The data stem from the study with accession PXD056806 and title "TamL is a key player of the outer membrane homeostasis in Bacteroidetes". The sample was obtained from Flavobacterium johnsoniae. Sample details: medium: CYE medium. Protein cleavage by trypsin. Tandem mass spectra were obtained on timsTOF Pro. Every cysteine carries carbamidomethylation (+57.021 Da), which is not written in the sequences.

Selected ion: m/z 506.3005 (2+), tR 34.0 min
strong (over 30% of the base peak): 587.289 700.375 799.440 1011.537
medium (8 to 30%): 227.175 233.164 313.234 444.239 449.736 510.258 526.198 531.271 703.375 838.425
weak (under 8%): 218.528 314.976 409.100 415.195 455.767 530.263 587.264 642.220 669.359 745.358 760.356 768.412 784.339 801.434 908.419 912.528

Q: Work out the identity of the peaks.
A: 530.263: y5 | 587.289: y6 +G | 700.375: y7 +L | 799.440: y8 +V | 912.528: y9 +I

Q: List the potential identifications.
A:
  VIVLGSGPNR (0.99)